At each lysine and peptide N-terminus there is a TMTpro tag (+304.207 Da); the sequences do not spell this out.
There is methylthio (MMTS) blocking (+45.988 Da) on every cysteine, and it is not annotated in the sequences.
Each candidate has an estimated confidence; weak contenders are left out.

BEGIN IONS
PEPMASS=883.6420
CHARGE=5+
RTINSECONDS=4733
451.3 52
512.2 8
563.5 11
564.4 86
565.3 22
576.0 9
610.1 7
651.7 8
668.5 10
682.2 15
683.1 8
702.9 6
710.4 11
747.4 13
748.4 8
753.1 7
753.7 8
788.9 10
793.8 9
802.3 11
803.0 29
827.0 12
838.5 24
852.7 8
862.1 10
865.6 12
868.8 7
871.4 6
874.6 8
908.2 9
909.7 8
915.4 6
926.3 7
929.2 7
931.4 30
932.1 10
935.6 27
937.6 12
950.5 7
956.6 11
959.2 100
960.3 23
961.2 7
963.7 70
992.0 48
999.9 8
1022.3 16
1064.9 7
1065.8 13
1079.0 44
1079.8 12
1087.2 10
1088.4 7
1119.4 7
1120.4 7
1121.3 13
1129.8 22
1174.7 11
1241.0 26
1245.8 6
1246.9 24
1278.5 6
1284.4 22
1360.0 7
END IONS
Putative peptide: HFPCGNVNYGYQQQGLPLEAATAPGAGHYEDTILK
Confidence: 90%
Formula: C185[13C]14H299N47[15N]4O58S2
Theoretical neutral mass: 4413.1808 Da
Mass error: -1.6 ppm
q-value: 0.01
Source protein: ALK tyrosine kinase receptor (ALK, Q9UM73)
Location: 1576-1610
Organism: Homo sapiens
Observed mass: 4413.174 Da
Peaks accounted for:
- 451.3: y1
- 564.4: y2
- 803.0: y12^2+
- 838.5: y13^2+
- 1129.8: y19^2+
- 753.7: y19^3+
- 1079.0: b16^2+
- 1246.9: b32^3+
- 668.5: b3-18
- 1284.4: b20^2+ or b33^3+
- 565.3: y2 isotope

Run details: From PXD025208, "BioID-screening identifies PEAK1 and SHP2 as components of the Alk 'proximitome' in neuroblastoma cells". The sample material stems from Homo sapiens. Conditions of this sample: strain: neuroblastoma cell line expressing inducible ALK-BirA*; material: cells; extract: streptavidin pull-down of biotinylated proteins. Protease used: trypsin. Measured on Orbitrap Fusion Lumos (CID). MS2 resolution: low (0.5 m/z tolerance).